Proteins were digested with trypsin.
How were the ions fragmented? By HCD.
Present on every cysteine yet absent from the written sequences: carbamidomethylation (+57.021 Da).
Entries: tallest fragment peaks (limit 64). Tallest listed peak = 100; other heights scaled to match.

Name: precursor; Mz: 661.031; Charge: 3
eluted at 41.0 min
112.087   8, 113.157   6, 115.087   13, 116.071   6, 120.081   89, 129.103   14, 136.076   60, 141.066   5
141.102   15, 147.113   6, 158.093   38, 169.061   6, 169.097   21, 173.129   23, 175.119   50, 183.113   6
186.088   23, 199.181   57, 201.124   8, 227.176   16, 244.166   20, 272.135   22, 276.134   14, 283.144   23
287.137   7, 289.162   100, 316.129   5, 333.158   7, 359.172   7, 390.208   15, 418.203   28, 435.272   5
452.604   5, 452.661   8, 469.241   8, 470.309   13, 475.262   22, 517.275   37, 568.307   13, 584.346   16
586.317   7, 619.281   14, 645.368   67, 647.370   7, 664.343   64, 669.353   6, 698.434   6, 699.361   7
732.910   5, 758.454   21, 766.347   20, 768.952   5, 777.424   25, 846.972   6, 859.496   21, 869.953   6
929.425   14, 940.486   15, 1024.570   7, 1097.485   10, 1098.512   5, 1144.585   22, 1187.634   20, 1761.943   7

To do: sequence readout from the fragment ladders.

The precursor, m/z 661.031 with charge state 3+, has neutral mass 1980.071 Da.

y series read C-terminus first; origin at water plus a proton (19.018):
y1 175.119: +156.101 = R
y ion 289.162: +114.043 = maybe N, or G + G
y ion 418.203: +129.041 = E
y ion 517.275: +99.072 = V
y ion 664.343: +147.068 = F
y ion 777.424: +113.081 = L/I
y ion 940.486: +163.062 = Y
y ion 1144.585: +204.099 = perhaps F + G (order unknown)
How far from the last y ion to MH+? 836.49 = a stretch that the mass alone does not identify

Start at 1.007 (a proton) and follow the b series from the N-terminus:
b2 227.176: +226.169 = maybe L/I + L/I
b4 470.309: +243.133 = perhaps D + K, or R + S (order unknown)
b5 584.346: +114.037 = N

The complement of y 1144.585 lies 253.15 from b 584.346: perhaps P + R (order unknown)

From these steps alone: (226.169 Da)(243.133 Da)N(253.15 Da)(204.099 Da)YLFVE(114.043 Da)R. Each L may be isoleucine.

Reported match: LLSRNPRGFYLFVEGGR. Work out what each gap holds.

- LL: calculated 226.168, observed 226.169
- SR: calculated 243.133, observed 243.133
- PR: calculated 253.154, observed 253.15
- GF: calculated 204.090, observed 204.099
- GG: calculated 114.043, observed 114.043
Its calculated mass is 1980.069 Da, and the precursor gives 1980.071.

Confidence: confident, 99%
Ion assignments: 112.087 (R-NH3 immonium), 120.081 (F immonium), 136.076 (Y immonium), 158.093 (y1-NH3+), 173.129 (internal LS-CO), 175.119 (y1+), 183.113 (internal LS-H2O), 199.181 (a2+), 201.124 (internal LS), 227.176 (b2+), 272.135 (y3-NH3+), 289.162 (y3+), 418.203 (y4+), 470.309 (b4+), 517.275 (y5+), 584.346 (b5+), 664.343 (y6+), 699.361 (y12++), 732.910 (b12++), 777.424 (y7+), 846.972 (b14++), 940.486 (y8+), 1024.570 (b9-NH3+), 1144.585 (y10+), 1187.634 (b10-NH3+)